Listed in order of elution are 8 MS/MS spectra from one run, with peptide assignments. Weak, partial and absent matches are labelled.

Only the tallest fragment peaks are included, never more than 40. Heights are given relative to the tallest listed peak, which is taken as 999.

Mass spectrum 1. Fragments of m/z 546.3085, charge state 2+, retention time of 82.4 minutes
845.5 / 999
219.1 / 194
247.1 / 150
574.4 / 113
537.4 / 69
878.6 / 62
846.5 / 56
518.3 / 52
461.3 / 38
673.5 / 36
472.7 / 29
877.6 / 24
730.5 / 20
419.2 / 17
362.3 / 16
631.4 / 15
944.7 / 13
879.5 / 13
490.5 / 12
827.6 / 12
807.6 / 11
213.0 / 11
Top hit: FVN(deam)GVLSNIK
Estimated probability: 0.99
Modifications: deamidation on N3
Calculated monoisotopic mass: 1090.6023 Da
Precursor mass error: +0.2 ppm
Matched intensity: 91%
Fragment matches:
845.5 / 999 "y8"
219.1 / 194 "a2"
247.1 / 150 "b2"
574.4 / 113 "y5"
537.4 / 69 "p-H2O²⁺"
878.6 / 62 "unassigned"
846.5 / 56 "y8 M+1"
518.3 / 52 "b5"
461.3 / 38 "y4"
673.5 / 36 "y6"
472.7 / 29 "y9²⁺"
877.6 / 24 "unassigned"
730.5 / 20 "unassigned"
419.2 / 17 "b4"
362.3 / 16 "unassigned"
631.4 / 15 "b6"
944.7 / 13 "unassigned"
879.5 / 13 "unassigned"
490.5 / 12 "unassigned"
827.6 / 12 "y8-H2O"
807.6 / 11 "unassigned"
213.0 / 11 "unassigned"

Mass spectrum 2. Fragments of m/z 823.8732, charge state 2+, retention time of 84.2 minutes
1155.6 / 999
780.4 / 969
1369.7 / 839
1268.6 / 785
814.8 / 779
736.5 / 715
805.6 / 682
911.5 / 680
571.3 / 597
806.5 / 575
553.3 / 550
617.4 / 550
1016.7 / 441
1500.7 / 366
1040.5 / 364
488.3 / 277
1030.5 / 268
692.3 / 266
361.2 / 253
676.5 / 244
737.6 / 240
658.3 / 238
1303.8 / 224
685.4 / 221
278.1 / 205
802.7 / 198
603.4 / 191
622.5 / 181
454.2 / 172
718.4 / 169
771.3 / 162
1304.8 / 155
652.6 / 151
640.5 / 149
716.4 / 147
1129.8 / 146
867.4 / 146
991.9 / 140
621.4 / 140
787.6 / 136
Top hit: NYTLDEMYENNIK
Estimated probability: 0.99
Modifications: none
Calculated monoisotopic mass: 1645.7294 Da
Precursor mass error: +1.5 ppm
Matched intensity: 62%
Fragment matches:
1155.6 / 999 "y9"
780.4 / 969 "y6"
1369.7 / 839 "y11"
1268.6 / 785 "y10"
814.8 / 779 "p-H2O²⁺"
736.5 / 715 "b6"
805.6 / 682 "unassigned"
911.5 / 680 "y7"
571.3 / 597 "unassigned"
806.5 / 575 "unassigned"
553.3 / 550 "unassigned"
617.4 / 550 "y5"
1016.7 / 441 "unassigned"
1500.7 / 366 "b12"
1040.5 / 364 "y8"
488.3 / 277 "y4"
1030.5 / 268 "b8"
692.3 / 266 "unassigned"
361.2 / 253 "b3-H2O"
676.5 / 244 "y11-H2O²⁺"
737.6 / 240 "b6 M+1"
658.3 / 238 "unassigned"
1303.8 / 224 "unassigned"
685.4 / 221 "y11²⁺"
278.1 / 205 "b2"
802.7 / 198 "unassigned"
603.4 / 191 "unassigned"
622.5 / 181 "unassigned"
454.2 / 172 "unassigned"
718.4 / 169 "b6-H2O"
771.3 / 162 "unassigned"
1304.8 / 155 "unassigned"
652.6 / 151 "unassigned"
640.5 / 149 "unassigned"
716.4 / 147 "unassigned"
1129.8 / 146 "unassigned"
867.4 / 146 "b7"
991.9 / 140 "unassigned"
621.4 / 140 "unassigned"
787.6 / 136 "unassigned"

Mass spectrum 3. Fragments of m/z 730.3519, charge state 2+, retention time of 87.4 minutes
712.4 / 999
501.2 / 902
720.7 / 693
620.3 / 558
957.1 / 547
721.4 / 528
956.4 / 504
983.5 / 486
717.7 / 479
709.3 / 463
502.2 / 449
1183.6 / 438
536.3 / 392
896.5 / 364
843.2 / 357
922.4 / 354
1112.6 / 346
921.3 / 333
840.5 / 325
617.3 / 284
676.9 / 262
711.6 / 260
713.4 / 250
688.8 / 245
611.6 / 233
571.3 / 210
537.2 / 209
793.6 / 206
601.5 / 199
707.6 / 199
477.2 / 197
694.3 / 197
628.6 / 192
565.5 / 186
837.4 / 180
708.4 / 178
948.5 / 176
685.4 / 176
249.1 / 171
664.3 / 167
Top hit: none found

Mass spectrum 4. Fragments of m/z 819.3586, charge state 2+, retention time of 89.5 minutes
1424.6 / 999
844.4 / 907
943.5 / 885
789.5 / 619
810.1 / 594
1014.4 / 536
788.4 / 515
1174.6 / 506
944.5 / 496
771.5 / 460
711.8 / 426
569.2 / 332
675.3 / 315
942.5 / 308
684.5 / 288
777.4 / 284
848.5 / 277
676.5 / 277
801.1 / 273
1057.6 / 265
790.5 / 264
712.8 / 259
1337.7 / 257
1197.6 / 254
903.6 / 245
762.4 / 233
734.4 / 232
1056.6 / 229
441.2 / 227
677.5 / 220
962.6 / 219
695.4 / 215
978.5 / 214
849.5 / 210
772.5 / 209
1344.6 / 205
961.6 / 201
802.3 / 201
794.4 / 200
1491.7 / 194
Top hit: (cam)-GVSYC(cam)AVC(cam)DGAFFK
Estimated probability: 0.50
Could also be: none of these (prob. 0.50)
Fragment matches:
1424.6 / 999 "y12"
844.4 / 907 "y7"
943.5 / 885 "y8"
789.5 / 619 "unassigned"
810.1 / 594 "p-H2O²⁺"
1014.4 / 536 "y9"
788.4 / 515 "unassigned"
1174.6 / 506 "y10"
944.5 / 496 "y8 M+1"
771.5 / 460 "unassigned"
711.8 / 426 "unassigned"
569.2 / 332 "y5"
675.3 / 315 "unassigned"
942.5 / 308 "unassigned"
684.5 / 288 "y6"
777.4 / 284 "unassigned"
848.5 / 277 "unassigned"
676.5 / 277 "unassigned"
801.1 / 273 "unassigned"
1057.6 / 265 "unassigned"
790.5 / 264 "unassigned"
712.8 / 259 "unassigned"
1337.7 / 257 "y11"
1197.6 / 254 "b11"
903.6 / 245 "unassigned"
762.4 / 233 "y13²⁺"
734.4 / 232 "unassigned"
1056.6 / 229 "unassigned"
441.2 / 227 "y3"
677.5 / 220 "unassigned"
962.6 / 219 "unassigned"
695.4 / 215 "b6"
978.5 / 214 "unassigned"
849.5 / 210 "unassigned"
772.5 / 209 "unassigned"
1344.6 / 205 "b12"
961.6 / 201 "unassigned"
802.3 / 201 "unassigned"
794.4 / 200 "b7"
1491.7 / 194 "b13"

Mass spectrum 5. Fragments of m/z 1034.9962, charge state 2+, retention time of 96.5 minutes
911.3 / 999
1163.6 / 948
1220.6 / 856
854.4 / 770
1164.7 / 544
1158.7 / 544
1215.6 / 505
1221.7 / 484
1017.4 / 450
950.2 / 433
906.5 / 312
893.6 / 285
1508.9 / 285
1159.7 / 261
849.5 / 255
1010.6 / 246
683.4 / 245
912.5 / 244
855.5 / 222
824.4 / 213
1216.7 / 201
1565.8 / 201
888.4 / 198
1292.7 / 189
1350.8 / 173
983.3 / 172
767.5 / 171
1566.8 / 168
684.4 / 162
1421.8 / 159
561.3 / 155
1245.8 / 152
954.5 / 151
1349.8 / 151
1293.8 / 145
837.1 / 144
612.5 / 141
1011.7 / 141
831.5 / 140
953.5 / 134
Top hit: (cam)-GILGYSEEPLVSGDYNGNK
Estimated probability: 0.50
Could also be: GILGYSEEPLVSGD(cam)YNGNK (prob. 0.10); GILGYSE(cam)EPLVSGDYNGNK (prob. 0.05); none of these (prob. 0.35)
The fragments leave the site open.
Fragment matches, assuming the first:
911.3 / 999 "unassigned"
1163.6 / 948 "y11"
1220.6 / 856 "unassigned"
854.4 / 770 "y8"
1164.7 / 544 "y11 M+1"
1158.7 / 544 "unassigned"
1215.6 / 505 "b11"
1221.7 / 484 "unassigned"
1017.4 / 450 "unassigned"
950.2 / 433 "unassigned"
906.5 / 312 "b8"
893.6 / 285 "unassigned"
1508.9 / 285 "y14"
1159.7 / 261 "unassigned"
849.5 / 255 "unassigned"
1010.6 / 246 "unassigned"
683.4 / 245 "unassigned"
912.5 / 244 "unassigned"
855.5 / 222 "y8 M+1"
824.4 / 213 "unassigned"
1216.7 / 201 "b11 M+1"
1565.8 / 201 "unassigned"
888.4 / 198 "b8-H2O"
1292.7 / 189 "y12"
1350.8 / 173 "unassigned"
983.3 / 172 "unassigned"
767.5 / 171 "y7"
1566.8 / 168 "unassigned"
684.4 / 162 "unassigned"
1421.8 / 159 "y13"
561.3 / 155 "b5"
1245.8 / 152 "unassigned"
954.5 / 151 "unassigned"
1349.8 / 151 "unassigned"
1293.8 / 145 "y12 M+1"
837.1 / 144 "unassigned"
612.5 / 141 "unassigned"
1011.7 / 141 "unassigned"
831.5 / 140 "unassigned"
953.5 / 134 "y9"

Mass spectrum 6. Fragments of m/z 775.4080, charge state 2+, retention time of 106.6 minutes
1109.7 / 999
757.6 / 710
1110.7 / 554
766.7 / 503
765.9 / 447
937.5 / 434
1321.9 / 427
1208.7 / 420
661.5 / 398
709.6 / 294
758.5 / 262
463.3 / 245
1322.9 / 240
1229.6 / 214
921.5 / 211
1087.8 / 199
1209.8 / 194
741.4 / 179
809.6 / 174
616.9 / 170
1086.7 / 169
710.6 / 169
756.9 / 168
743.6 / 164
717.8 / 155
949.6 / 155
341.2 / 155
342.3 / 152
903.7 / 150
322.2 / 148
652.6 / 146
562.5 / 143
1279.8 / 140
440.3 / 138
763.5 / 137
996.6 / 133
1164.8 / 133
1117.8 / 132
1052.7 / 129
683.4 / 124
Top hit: VQ(deam)LVGDDLFVTNTK
Estimated probability: 0.60
Could also be: VQLVGDDLFVTNTK at M+1 (prob. 0.35)
The extra dalton could be deamidation or an isotope peak.
Fragment matches, assuming the first:
1109.7 / 999 "y10"
757.6 / 710 "unassigned"
1110.7 / 554 "y10 M+1"
766.7 / 503 "p-H2O²⁺"
765.9 / 447 "unassigned"
937.5 / 434 "y8"
1321.9 / 427 "y12"
1208.7 / 420 "y11"
661.5 / 398 "y12²⁺"
709.6 / 294 "y6"
758.5 / 262 "unassigned"
463.3 / 245 "y4"
1322.9 / 240 "y12 M+1"
1229.6 / 214 "unassigned"
921.5 / 211 "unassigned"
1087.8 / 199 "b10"
1209.8 / 194 "y11 M+1"
741.4 / 179 "unassigned"
809.6 / 174 "unassigned"
616.9 / 170 "unassigned"
1086.7 / 169 "unassigned"
710.6 / 169 "y6 M+1"
756.9 / 168 "unassigned"
743.6 / 164 "unassigned"
717.8 / 155 "unassigned"
949.6 / 155 "unassigned"
341.2 / 155 "unassigned"
342.3 / 152 "unassigned"
903.7 / 150 "unassigned"
322.2 / 148 "unassigned"
652.6 / 146 "unassigned"
562.5 / 143 "y5"
1279.8 / 140 "unassigned"
440.3 / 138 "unassigned"
763.5 / 137 "unassigned"
996.6 / 133 "unassigned"
1164.8 / 133 "unassigned"
1117.8 / 132 "unassigned"
1052.7 / 129 "y9"
683.4 / 124 "unassigned"

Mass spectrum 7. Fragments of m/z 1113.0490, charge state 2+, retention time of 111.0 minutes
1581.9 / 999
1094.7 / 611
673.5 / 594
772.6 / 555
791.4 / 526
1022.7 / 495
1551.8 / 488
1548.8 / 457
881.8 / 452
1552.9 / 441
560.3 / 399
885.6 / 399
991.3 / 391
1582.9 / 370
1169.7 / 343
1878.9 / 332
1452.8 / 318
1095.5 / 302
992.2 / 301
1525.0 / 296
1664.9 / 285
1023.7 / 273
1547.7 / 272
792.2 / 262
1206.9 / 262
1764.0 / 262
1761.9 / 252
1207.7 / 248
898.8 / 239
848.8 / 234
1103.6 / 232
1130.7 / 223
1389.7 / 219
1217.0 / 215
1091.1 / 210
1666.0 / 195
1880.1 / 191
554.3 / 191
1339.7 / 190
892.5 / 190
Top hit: LEGEVDGPEEFHLVIVDNGR at M+1
Estimated probability: 0.99
Modifications: none
Calculated monoisotopic mass: 2223.0808 Da
Matched intensity: 62%
Fragment matches:
1581.9 / 999 "y14"
1094.7 / 611 "unassigned"
673.5 / 594 "y6"
772.6 / 555 "y7"
791.4 / 526 "y14²⁺"
1022.7 / 495 "y9"
1551.8 / 488 "b14"
1548.8 / 457 "unassigned"
881.8 / 452 "unassigned"
1552.9 / 441 "b14 M+1"
560.3 / 399 "y5"
885.6 / 399 "y8"
991.3 / 391 "unassigned"
1582.9 / 370 "y14 M+1"
1169.7 / 343 "y10"
1878.9 / 332 "b17"
1452.8 / 318 "b13"
1095.5 / 302 "unassigned"
992.2 / 301 "unassigned"
1525.0 / 296 "y13"
1664.9 / 285 "b15"
1023.7 / 273 "y9 M+1"
1547.7 / 272 "unassigned"
792.2 / 262 "unassigned"
1206.9 / 262 "unassigned"
1764.0 / 262 "b16"
1761.9 / 252 "unassigned"
1207.7 / 248 "unassigned"
898.8 / 239 "y16²⁺"
848.8 / 234 "y15²⁺"
1103.6 / 232 "p-H2O²⁺"
1130.7 / 223 "unassigned"
1389.7 / 219 "unassigned"
1217.0 / 215 "unassigned"
1091.1 / 210 "unassigned"
1666.0 / 195 "b15 M+1"
1880.1 / 191 "unassigned"
554.3 / 191 "unassigned"
1339.7 / 190 "b12"
892.5 / 190 "unassigned"

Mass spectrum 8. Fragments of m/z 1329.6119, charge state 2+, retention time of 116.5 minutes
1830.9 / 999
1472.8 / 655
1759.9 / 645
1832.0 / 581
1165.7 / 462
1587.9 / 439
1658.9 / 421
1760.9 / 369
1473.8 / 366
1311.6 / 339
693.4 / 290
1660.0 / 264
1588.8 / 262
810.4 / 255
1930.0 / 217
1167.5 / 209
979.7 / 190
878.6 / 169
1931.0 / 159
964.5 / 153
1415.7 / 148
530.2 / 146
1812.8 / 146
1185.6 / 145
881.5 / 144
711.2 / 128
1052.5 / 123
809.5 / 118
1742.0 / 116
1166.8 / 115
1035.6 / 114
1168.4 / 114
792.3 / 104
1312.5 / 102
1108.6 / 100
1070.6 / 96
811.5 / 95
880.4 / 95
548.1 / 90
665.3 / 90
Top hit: QYGDTYVATADGSYGETGFVTDVIK at M+1
Estimated probability: 0.90
Modifications: none
Calculated monoisotopic mass: 2656.2181 Da
Matched intensity: 89%
Fragment matches:
1830.9 / 999 "y18"
1472.8 / 655 "y14"
1759.9 / 645 "y17"
1832.0 / 581 "y18 M+1"
1165.7 / 462 "y11"
1587.9 / 439 "y15"
1658.9 / 421 "y16"
1760.9 / 369 "y17 M+1"
1473.8 / 366 "y14 M+1"
1311.6 / 339 "b13-H2O"
693.4 / 290 "unassigned"
1660.0 / 264 "y16 M+1"
1588.8 / 262 "y15 M+1"
810.4 / 255 "b7-NH3"
1930.0 / 217 "y19"
1167.5 / 209 "b11-H2O"
979.7 / 190 "y9"
878.6 / 169 "y8"
1931.0 / 159 "y19 M+1"
964.5 / 153 "unassigned"
1415.7 / 148 "y13"
530.2 / 146 "unassigned"
1812.8 / 146 "unassigned"
1185.6 / 145 "b11"
881.5 / 144 "b8-NH3"
711.2 / 128 "b6-NH3"
1052.5 / 123 "b10-H2O"
809.5 / 118 "b7-H2O"
1742.0 / 116 "y17-H2O"
1166.8 / 115 "y11 M+1"
1035.6 / 114 "unassigned"
1168.4 / 114 "b11-H2O M+1"
792.3 / 104 "unassigned"
1312.5 / 102 "b13-H2O M+1"
1108.6 / 100 "y10"
1070.6 / 96 "b10"
811.5 / 95 "b7-NH3 M+1"
880.4 / 95 "b8-H2O"
548.1 / 90 "b5-NH3"
665.3 / 90 "unassigned"

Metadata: The biological source of the sample is Bacillus subtilis subsp. subtilis str. 168. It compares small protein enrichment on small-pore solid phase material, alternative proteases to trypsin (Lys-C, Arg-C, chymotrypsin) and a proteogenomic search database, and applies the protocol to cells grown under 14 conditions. Conditions of this sample: strain: 168 trp+; material: cells; extract: trypsin digest; method: LTQ Orbitrap Elite, CID. Proteolytic enzyme: trypsin. Fragmented by CID. Fragment masses are of low resolution, good to about 0.5 m/z.